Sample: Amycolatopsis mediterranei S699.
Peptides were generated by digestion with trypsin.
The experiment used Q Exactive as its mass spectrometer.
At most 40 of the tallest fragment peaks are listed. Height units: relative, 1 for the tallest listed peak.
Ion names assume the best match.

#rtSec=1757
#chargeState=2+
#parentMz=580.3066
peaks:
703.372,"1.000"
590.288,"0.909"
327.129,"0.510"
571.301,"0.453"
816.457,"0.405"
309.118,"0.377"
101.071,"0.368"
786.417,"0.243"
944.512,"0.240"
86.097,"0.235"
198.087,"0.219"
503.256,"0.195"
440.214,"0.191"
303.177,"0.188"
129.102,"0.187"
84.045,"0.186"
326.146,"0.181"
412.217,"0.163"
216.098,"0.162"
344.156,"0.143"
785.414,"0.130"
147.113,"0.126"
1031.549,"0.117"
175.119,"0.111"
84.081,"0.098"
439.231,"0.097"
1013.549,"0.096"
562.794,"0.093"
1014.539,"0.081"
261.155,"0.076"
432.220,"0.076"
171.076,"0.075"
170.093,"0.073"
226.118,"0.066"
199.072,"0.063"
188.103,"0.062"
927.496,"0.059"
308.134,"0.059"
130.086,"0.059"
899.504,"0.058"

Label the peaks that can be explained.
175.119 → y1 +R
303.177 → y3 +GA
432.220 → y4 +E
503.256 → y5 +A
590.288 → y6 +S
703.372 → y7 +L
816.457 → y8 +I
944.512 → y9 +Q
1031.549 → y10 +S
216.098 → b2 +QS
344.156 → b3 +Q
927.496 → y9-NH3
198.087 → b2-H2O
199.072 → b2-NH3
326.146 → b3-H2O
327.129 → b3-NH3
439.231 → b4-H2O
440.214 → b4-NH3
101.071 → a1
188.103 → a2
571.301 → precursor-H2O 2+
84.045 → immonium E-H2O
86.097 → immonium L/I

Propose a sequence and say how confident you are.
QSQILSAEGAR, confident, 99%